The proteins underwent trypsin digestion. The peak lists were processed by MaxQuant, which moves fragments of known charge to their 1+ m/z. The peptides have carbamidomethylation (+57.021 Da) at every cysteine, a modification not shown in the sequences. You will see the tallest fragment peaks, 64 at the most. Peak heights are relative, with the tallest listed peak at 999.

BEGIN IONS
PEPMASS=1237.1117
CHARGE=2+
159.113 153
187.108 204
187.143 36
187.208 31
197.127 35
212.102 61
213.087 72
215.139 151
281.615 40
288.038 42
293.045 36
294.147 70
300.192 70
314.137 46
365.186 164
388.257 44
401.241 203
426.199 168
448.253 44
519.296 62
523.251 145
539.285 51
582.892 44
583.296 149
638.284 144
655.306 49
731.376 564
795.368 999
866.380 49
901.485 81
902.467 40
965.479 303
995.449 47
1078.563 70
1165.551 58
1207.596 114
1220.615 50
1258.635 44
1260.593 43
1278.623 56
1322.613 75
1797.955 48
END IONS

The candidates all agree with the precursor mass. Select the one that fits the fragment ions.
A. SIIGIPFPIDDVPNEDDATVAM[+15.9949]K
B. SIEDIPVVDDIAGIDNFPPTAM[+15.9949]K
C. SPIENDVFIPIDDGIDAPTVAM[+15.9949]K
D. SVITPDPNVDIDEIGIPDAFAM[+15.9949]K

D fits best. For the b and y ions, the match counts are 4 for A, 2 for B, 2 for C and 11 for D.

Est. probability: 0.99
Peak assignments: {"a2": 159.11, "b2": 187.11, "int(IT-CO)": 187.14, "int(IT-H2O)": 197.13, "int(PN)": 212.10, "int(PD)": 213.09, "int(IT)": 215.14, "y2": 294.15, "b3": 300.19, "int(TPD)": 314.14, "y3": 365.19, "b4": 401.24, "int(DPNV)": 426.20, "y4-CH4SO": 448.25, "y5-CH4SO": 519.30, "int(PDPNV)": 523.25, "int(PNVDI)": 539.29, "y5": 583.30, "int(PDPNVD)": 638.28, "y7-CH4SO": 731.38, "y7": 795.37, "y9-CH4SO": 901.49, "y9": 965.48, "y10": 1078.56, "y11": 1207.60, "y12-CH4SO": 1258.64, "y12": 1322.61}